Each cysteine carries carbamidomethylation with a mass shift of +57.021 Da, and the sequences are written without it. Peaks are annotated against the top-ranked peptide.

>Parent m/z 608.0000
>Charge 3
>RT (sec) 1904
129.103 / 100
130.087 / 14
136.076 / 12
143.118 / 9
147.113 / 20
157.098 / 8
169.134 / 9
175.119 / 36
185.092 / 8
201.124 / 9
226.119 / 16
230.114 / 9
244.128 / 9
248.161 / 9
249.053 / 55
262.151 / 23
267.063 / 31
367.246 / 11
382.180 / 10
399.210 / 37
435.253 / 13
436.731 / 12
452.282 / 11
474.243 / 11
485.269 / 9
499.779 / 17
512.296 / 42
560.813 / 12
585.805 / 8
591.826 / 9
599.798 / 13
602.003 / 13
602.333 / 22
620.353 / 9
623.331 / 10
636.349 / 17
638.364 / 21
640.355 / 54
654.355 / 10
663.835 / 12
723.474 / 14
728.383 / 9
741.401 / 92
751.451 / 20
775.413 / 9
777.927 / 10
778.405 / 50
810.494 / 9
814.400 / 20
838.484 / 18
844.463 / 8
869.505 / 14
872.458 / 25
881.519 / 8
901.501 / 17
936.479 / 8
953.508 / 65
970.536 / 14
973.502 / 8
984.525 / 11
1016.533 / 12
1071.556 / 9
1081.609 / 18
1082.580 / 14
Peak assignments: 157.098 internal PS-CO; 175.119 y1; 185.092 internal PS; 201.124 internal SL; 230.114 internal TQ; 244.128 internal DK; 262.151 y2; 367.246 b3; 382.180 y3-NH3; 399.210 y3; 435.253 y7^2+; 512.296 y4; 591.826 b11^2+; 602.003 precursor-H2O^3+; 602.333 precursor-NH3^3+; 620.353 b6-H2O; 623.331 y5-NH3; 638.364 b6; 640.355 y5; 728.383 y13^2+; 741.401 y6; 751.451 b7; 838.484 b8; 869.505 y7; 936.479 b9-NH3; 953.508 b9; 984.525 y8; 1071.556 y9; 1081.609 b10
First choice: LPRPSSLSDKTQLHSR [probable]
Calculated mass: 1820.9857 Da; Mass error: -4.1 ppm; Bonds covered: 11 of 15; Organism: Homo sapiens; Stretches of unproven order: L1-R3, P4-S6

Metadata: The sample under study is from Homo sapiens. Peptides were generated by digestion with trypsin. The fragments were produced by HCD.